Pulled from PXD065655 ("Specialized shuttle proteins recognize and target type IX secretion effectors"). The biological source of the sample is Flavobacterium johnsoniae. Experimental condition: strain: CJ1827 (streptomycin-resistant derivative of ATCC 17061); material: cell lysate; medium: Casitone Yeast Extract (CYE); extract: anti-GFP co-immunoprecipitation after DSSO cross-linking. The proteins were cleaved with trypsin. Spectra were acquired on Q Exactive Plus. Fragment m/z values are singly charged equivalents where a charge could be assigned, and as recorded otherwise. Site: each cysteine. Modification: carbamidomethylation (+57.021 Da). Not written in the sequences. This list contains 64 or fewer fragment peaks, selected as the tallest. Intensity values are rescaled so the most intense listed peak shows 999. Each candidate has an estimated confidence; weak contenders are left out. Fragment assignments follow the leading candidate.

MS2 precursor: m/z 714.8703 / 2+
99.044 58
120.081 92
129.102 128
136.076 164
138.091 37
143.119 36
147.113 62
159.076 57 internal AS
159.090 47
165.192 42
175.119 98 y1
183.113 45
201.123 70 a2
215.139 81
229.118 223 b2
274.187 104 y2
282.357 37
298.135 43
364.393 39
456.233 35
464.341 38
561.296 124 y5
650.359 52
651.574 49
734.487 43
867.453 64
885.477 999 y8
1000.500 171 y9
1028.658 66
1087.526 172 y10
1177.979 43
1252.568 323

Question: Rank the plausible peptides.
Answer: LDLSDPNIASEVR
Conf.: 99%

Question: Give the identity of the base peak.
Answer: The signal at m/z 885.477 corresponds to y8, namely the last 8 residues (PNIASEVR), charge 1+.

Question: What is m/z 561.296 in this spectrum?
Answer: The identity of the m/z 561.296 peak is y5: the last 5 residues (ASEVR), charge 1+.

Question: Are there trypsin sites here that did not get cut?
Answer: Zero missed sites.